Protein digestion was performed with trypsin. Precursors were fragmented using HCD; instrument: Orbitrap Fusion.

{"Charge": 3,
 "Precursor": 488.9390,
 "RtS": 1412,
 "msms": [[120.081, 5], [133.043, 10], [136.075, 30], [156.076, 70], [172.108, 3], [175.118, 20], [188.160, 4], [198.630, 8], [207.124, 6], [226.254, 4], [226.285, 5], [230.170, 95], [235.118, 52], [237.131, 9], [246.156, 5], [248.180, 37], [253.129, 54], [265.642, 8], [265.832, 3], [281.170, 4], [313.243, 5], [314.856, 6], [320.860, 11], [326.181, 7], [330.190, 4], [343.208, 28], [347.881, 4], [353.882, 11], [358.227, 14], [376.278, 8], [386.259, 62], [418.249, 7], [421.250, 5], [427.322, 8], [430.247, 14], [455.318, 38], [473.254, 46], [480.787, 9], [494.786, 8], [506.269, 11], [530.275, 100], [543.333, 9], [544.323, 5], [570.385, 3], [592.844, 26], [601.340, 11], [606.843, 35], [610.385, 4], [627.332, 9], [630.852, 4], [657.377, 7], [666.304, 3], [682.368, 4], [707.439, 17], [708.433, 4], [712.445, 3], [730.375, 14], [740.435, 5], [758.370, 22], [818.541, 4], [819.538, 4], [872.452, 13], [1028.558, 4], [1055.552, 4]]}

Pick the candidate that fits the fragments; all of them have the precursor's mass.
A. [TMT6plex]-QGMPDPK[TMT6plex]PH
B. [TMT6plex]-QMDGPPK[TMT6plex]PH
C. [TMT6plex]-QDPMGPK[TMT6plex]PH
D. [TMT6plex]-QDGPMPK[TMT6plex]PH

Answer: D ([TMT6plex]-QDGPMPK[TMT6plex]PH). For the b and y ions, the match counts are 7 for A, 7 for B, 8 for C and 10 for D.

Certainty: 0.99
Peak assignments:
ion	m/z
y1	156.076
y2	253.129
y3	610.385
y4	707.439
b1	358.227
b2	473.254
b3	530.275
b4	627.332
b5	758.370
b7++	606.843
y2-H2O	235.118
a5	730.375
intact tag	230.170